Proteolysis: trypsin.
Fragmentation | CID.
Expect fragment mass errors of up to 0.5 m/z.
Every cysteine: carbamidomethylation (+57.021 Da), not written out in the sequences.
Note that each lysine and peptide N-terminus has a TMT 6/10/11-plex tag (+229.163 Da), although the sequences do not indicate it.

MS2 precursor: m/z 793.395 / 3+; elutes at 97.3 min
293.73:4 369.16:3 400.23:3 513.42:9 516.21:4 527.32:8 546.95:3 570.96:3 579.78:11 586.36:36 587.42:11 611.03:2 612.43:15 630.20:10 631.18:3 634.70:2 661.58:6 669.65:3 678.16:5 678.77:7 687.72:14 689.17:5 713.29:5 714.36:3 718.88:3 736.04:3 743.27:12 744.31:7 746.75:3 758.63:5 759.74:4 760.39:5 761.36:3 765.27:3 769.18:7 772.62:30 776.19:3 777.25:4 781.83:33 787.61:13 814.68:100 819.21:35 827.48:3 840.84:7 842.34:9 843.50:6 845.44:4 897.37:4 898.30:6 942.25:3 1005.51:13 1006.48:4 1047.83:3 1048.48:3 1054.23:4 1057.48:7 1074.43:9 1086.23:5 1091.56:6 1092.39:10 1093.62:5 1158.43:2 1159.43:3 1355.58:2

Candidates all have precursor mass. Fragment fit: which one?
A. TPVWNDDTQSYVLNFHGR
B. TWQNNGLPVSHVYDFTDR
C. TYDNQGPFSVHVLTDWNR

Candidate A. Matched b and y ions stand at 19 for A, 2 for B and 4 for C.

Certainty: firm
Fragment assignments:
ion	m/z
y(3)	369.16
a(2)	400.23
y(4)	516.21
b(3)	527.32
y(9)(2+)	546.95
b(8)(2+)	579.78
y(5)	630.20
y(5) iso1	631.18
b(10)(2+)	687.72
b(4)	713.29
b(4) iso1	714.36
y(12)(2+)	718.88
y(6)	743.27
y(6) iso1	744.31
y(13)(2+)	776.19
parent-H2O(3+)	787.61
b(5)	827.48
y(7)	842.34
y(7) iso1	843.50
b(6)	942.25
y(8) or b(15)(2+)	1005.51
b(7)	1057.48
b(16)(2+) or y(9)-H2O	1074.43
y(9)	1092.39
b(8)	1158.43
b(10)-H2O	1355.58